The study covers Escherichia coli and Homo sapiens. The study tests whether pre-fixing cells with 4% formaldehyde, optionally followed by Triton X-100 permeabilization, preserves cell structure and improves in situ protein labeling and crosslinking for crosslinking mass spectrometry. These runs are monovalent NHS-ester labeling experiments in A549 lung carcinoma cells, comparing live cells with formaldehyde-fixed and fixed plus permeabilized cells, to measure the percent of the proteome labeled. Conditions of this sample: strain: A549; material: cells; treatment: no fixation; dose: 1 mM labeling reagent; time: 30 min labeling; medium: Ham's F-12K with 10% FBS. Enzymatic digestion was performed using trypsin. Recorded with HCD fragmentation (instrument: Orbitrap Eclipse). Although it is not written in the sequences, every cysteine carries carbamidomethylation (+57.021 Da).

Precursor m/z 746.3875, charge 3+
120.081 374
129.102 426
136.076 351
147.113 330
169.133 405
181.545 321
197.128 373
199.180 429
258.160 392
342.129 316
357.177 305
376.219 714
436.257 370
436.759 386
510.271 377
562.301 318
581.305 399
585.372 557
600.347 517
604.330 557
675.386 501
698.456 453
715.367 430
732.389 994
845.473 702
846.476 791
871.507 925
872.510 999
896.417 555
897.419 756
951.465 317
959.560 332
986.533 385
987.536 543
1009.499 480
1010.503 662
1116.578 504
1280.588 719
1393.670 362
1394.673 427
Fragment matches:
y1 +K: 147.11
y5: 562.30
y6 +L: 675.39
y8 +PV: 871.51
y8^2+: 436.26
y9 +D: 986.53
b8: 896.42
b9 +L: 1009.50
y1-H2O: 129.10
a2: 258.16
internal EDP: 342.13
y8^2+ M+1: 436.76
y8 M+1: 872.51
Peptide call: WVDPN[+0.9840]SPVLLEDPVLCALAK (prob. 80%); alternatively none of these (prob. 20%)